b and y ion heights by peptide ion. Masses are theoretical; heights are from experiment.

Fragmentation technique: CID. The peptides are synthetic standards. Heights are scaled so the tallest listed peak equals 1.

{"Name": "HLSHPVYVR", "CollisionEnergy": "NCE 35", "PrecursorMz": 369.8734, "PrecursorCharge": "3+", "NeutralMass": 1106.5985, "msms": [[169.595, 0.10, "b3^2"], [175.119, 0.02, "y1"], [238.124, 0.05, "b4^2"], [251.150, 0.09, "b2"], [274.187, 0.02, "y2"], [286.651, 0.02, "b5^2"], [317.190, 1.00, "y5^2"], [336.185, 0.10, "b6^2"], [338.182, 0.03, "b3"], [385.719, 0.02, "y6^2"], [417.716, 0.02, "b7^2"], [429.235, 0.08, "y7^2"], [437.251, 0.32, "y3"], [475.241, 0.22, "b4"], [485.777, 0.07, "y8^2"], [536.319, 0.07, "y4"], [633.372, 0.09, "y5"]]}

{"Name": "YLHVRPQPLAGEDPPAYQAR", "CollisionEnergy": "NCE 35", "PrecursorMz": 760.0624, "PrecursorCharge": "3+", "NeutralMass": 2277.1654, "msms": [[353.188, 0.03, "y6^2"], [374.215, 0.01, "y3"], [401.714, 0.29, "y7^2"], [414.214, 0.07, "b3"], [447.751, 0.12, "b7^2"], [459.227, 0.03, "y8^2"], [496.277, 0.04, "b8^2"], [513.282, 0.03, "b4"], [537.278, 0.04, "y4"], [552.819, 0.16, "b9^2"], [587.778, 0.03, "y11^2"], [588.338, 0.31, "b10^2"], [608.315, 0.04, "y5"], [616.849, 0.07, "b11^2"], [669.383, 0.09, "b5"], [681.370, 0.29, "b12^2"], [692.846, 0.12, "y13^2"], [705.368, 0.19, "y6"], [738.883, 1.00, "b13^2"], [787.410, 0.12, "b14^2"], [802.421, 0.85, "y7"], [805.402, 0.06, "y15^2"], [871.455, 0.01, "b16^2"], [883.453, 0.10, "y16^2"], [894.494, 0.12, "b7"], [917.448, 0.15, "y8"], [932.987, 0.12, "y17^2"], [952.986, 0.03, "b17^2"], [1001.516, 0.12, "y18^2"], [1017.016, 0.03, "b18^2"], [1046.490, 0.03, "y9"], [1052.534, 0.01, "b19^2"], [1103.512, 0.13, "y10"], [1104.631, 0.12, "b9"], [1174.549, 0.07, "y11"], [1175.668, 0.06, "b10"], [1232.690, 0.03, "b11"], [1476.759, 0.07, "b13"]]}

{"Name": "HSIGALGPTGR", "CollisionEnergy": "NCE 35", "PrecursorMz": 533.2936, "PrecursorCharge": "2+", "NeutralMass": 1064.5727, "msms": [[175.119, 0.34, "y1"], [225.098, 0.49, "b2"], [232.140, 0.08, "y2"], [233.624, 0.01, "b5^2"], [244.135, 0.02, "y5^2"], [290.166, 0.30, "b6^2"], [300.677, 0.02, "y6^2"], [333.188, 0.05, "y3"], [336.195, 0.03, "y7^2"], [338.182, 0.21, "b3"], [364.706, 0.02, "y8^2"], [367.203, 0.27, "b8^2"], [395.204, 0.21, "b4"], [417.727, 0.07, "b9^2"], [421.248, 0.03, "y9^2"], [430.241, 0.41, "y4"], [446.238, 0.14, "b10^2"], [464.764, 0.09, "y10^2"], [466.241, 0.24, "b5"], [487.262, 0.64, "y5"], [579.325, 0.25, "b6"], [600.346, 0.38, "y6"], [636.346, 0.15, "b7"], [671.383, 0.43, "y7"], [728.405, 0.83, "y8"], [733.399, 0.02, "b8"], [834.447, 0.14, "b9"], [841.489, 1.00, "y9"], [891.468, 0.77, "b10"], [928.521, 0.43, "y10"]]}

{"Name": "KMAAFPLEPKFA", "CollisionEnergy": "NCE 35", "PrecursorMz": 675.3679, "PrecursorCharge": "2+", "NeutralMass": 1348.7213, "msms": [[237.123, 0.05, "y2"], [260.143, 0.02, "b2"], [331.180, 0.03, "b3"], [365.218, 0.03, "y3"], [402.217, 0.06, "b4"], [444.736, 0.02, "b8^2"], [462.271, 0.53, "y4"], [474.763, 0.01, "y8^2"], [549.285, 0.43, "b5"], [557.310, 0.06, "b10^2"], [591.314, 0.03, "y5"], [611.320, 0.03, "y11^2"], [630.844, 0.45, "b11^2"], [646.338, 0.07, "b6"], [704.398, 0.01, "y6"], [759.422, 0.09, "b7"], [801.451, 0.55, "y7"], [888.465, 1.00, "b8"], [948.519, 0.15, "y8"], [985.518, 0.03, "b9"], [1019.556, 0.05, "y9"], [1090.593, 0.15, "y10"], [1113.613, 0.19, "b10"], [1221.634, 0.16, "y11"]]}

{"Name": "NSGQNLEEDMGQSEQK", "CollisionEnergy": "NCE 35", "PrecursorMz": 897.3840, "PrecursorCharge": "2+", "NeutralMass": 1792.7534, "msms": [[275.171, 0.05, "y2"], [387.162, 0.07, "b4"], [404.214, 0.05, "y3"], [491.246, 0.57, "y4"], [501.205, 0.07, "b5"], [614.289, 0.16, "b6"], [619.305, 0.13, "y5"], [676.326, 0.70, "y6"], [704.306, 0.02, "y12^2"], [743.332, 0.13, "b7"], [768.336, 0.09, "y13^2"], [796.846, 0.48, "y14^2"], [807.367, 0.46, "y7"], [840.362, 0.27, "y15^2"], [872.374, 0.14, "b8"], [922.393, 0.56, "y8"], [987.401, 0.22, "b9"], [1051.436, 0.70, "y9"], [1118.442, 0.17, "b10"], [1175.463, 0.06, "b11"], [1180.479, 1.00, "y10"], [1293.563, 0.31, "y11"], [1303.522, 0.20, "b12"], [1390.554, 0.09, "b13"], [1407.606, 0.42, "y12"], [1519.597, 0.14, "b14"], [1535.664, 0.01, "y13"], [1647.655, 0.09, "b15"]]}

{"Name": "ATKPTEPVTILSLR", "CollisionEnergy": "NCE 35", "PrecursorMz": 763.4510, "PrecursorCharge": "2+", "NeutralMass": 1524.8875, "msms": [[301.187, 0.02, "b3"], [375.235, 0.02, "y3"], [488.319, 0.03, "y4"], [601.403, 0.02, "y5"], [613.361, 0.12, "y11^2"], [628.330, 0.12, "b6"], [677.409, 0.41, "y12^2"], [702.451, 0.03, "y6"], [727.932, 0.02, "y13^2"], [824.451, 0.01, "b8"], [898.572, 0.46, "y8"], [1027.615, 0.05, "y9"], [1038.583, 0.01, "b10"], [1128.662, 0.05, "y10"], [1151.667, 0.01, "b11"], [1225.715, 1.00, "y11"]]}

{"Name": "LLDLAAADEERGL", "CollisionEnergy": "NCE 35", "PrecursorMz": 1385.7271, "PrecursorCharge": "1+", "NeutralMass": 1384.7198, "msms": [[474.267, 0.06, "y4"], [603.310, 0.25, "y5"], [718.337, 0.02, "y6"], [789.374, 0.02, "y7"], [860.411, 0.03, "y8"], [931.448, 0.09, "y9"], [1044.532, 1.00, "y10"], [1159.559, 0.09, "y11"], [1197.611, 0.13, "b11"], [1254.632, 0.04, "b12"], [1272.643, 0.21, "y12"]]}

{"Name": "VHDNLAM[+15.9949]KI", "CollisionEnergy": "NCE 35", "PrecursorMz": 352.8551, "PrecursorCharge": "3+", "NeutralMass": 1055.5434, "msms": [[132.102, 0.02, "y1"], [204.120, 0.02, "y3^2"], [233.606, 0.01, "b4^2"], [237.135, 0.04, "b2"], [239.638, 0.18, "y4^2"], [260.197, 0.04, "y2"], [290.148, 0.38, "b5^2"], [296.180, 0.08, "y5^2"], [325.666, 0.76, "b6^2"], [407.232, 1.00, "y3"], [463.232, 0.07, "b8^2"], [466.204, 0.33, "b4"], [478.269, 0.86, "y4"], [479.245, 0.21, "y8^2"], [579.289, 0.29, "b5"]]}

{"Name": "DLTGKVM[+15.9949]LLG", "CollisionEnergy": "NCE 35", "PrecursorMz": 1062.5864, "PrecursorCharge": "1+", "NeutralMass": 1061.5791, "msms": [[515.282, 0.05, "b5"], [614.351, 0.15, "b6"], [676.406, 0.01, "y6"], [733.428, 0.05, "y7"], [761.386, 0.08, "b7"], [834.475, 0.06, "y8"], [874.470, 0.31, "b8"], [947.559, 0.12, "y9"], [987.554, 1.00, "b9"]]}

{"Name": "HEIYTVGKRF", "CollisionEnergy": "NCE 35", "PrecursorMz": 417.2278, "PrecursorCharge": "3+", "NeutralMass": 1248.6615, "msms": [[166.086, 0.34, "y1"], [225.645, 0.02, "y3^2"], [254.156, 0.16, "y4^2"], [267.109, 0.17, "b2"], [272.132, 0.01, "b4^2"], [303.690, 0.24, "y5^2"], [322.187, 0.11, "y2"], [354.214, 0.12, "y6^2"], [372.190, 0.07, "b6^2"], [380.193, 0.14, "b3"], [400.701, 0.18, "b7^2"], [435.745, 0.05, "y7^2"], [450.282, 0.11, "y3"], [492.287, 0.49, "y8^2"], [507.304, 1.00, "y4"], [543.256, 0.59, "b4"], [556.809, 0.46, "y9^2"], [606.372, 0.24, "y5"], [644.304, 0.26, "b5"], [707.420, 0.05, "y6"], [743.372, 0.02, "b6"]]}

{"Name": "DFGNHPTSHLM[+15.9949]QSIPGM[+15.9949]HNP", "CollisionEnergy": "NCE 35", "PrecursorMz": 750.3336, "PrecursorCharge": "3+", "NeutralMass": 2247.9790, "msms": [[497.212, 0.05, "b9^2"], [498.732, 0.18, "y9^2"], [553.754, 0.32, "b10^2"], [571.226, 0.27, "b5"], [572.250, 0.14, "y10^2"], [627.272, 0.14, "b11^2"], [628.792, 0.09, "y11^2"], [668.279, 1.00, "b6"], [691.301, 0.91, "b12^2"], [697.321, 0.41, "y12^2"], [734.817, 0.23, "b13^2"], [769.326, 0.05, "b7"], [781.366, 0.05, "y7"], [791.359, 0.55, "y14^2"], [839.886, 0.32, "y15^2"], [868.398, 0.09, "y8"], [941.914, 0.14, "b17^2"], [993.417, 0.18, "b9"], [1010.444, 0.14, "b18^2"], [1067.465, 0.09, "b19^2"]]}